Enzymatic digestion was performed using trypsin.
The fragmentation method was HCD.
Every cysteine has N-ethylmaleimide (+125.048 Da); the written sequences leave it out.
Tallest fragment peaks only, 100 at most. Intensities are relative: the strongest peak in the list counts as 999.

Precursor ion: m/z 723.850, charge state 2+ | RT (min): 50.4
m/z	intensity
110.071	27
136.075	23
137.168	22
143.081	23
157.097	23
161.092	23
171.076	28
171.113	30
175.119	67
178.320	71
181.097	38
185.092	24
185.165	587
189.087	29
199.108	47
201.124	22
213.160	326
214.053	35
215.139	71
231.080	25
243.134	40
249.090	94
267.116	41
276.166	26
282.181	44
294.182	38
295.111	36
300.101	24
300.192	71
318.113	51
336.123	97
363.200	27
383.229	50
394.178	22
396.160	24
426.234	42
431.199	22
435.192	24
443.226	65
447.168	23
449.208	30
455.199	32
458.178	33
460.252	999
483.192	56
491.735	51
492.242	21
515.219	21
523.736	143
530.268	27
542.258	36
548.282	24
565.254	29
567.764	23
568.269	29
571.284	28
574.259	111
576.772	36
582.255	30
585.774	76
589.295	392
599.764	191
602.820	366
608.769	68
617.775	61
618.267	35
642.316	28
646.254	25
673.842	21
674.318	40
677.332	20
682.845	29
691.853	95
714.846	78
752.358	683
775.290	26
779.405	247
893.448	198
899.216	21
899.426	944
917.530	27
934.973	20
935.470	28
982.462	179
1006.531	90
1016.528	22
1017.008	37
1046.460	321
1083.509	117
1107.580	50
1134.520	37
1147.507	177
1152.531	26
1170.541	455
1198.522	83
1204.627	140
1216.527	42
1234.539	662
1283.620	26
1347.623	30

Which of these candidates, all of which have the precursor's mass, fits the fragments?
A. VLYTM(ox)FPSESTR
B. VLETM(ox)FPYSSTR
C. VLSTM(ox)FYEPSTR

The answer is VLSTM(ox)FYEPSTR, option C. Per candidate, the matched b and y ions number 9 for A, 8 for B and 17 for C.

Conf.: 0.99
Fragment annotation: 136.075 -> Imm-Y, 157.097 -> PS-28 internal, 161.092 -> ST-28 internal, 171.076 -> ST-18 internal, 175.119 -> y1, 185.092 -> PS internal, 185.165 -> a2, 189.087 -> ST internal, 201.124 -> LS internal, 213.160 -> b2, 231.080 -> TM(ox)-18 internal, 249.090 -> TM(ox) internal, 267.116 -> M(ox)F-28 internal, 276.166 -> y2, 282.181 -> b3-18, 295.111 -> M(ox)F internal, 300.192 -> b3, 318.113 -> STM(ox)-18 internal, 336.123 -> STM(ox) internal, 363.200 -> y3, 383.229 -> b4-18, 396.160 -> TM(ox)F internal, 443.226 -> y4-17, 449.208 -> LSTM(ox) internal, 458.178 -> M(ox)FY internal, 460.252 -> y4, 483.192 -> STM(ox)F internal, 491.735 -> y8-64^2, 515.219 -> y8-17^2, 523.736 -> y8^2, 530.268 -> b5-18, 542.258 -> y9-64^2, 565.254 -> y9-18^2, 571.284 -> y5-18, 574.259 -> y9^2, 585.774 -> y10-64^2, 589.295 -> y5, 608.769 -> y10-18^2, 617.775 -> y10^2, 642.316 -> y11-64^2, 674.318 -> y11^2, 677.332 -> b6-18, 691.853 -> precursor-64^2, 714.846 -> precursor-18^2, 752.358 -> y6, 899.426 -> y7, 982.462 -> y8-64, 1046.460 -> y8, 1083.509 -> y9-64, 1147.507 -> y9, 1170.541 -> y10-64, 1216.527 -> y10-18, 1234.539 -> y10, 1283.620 -> y11-64, 1347.623 -> y11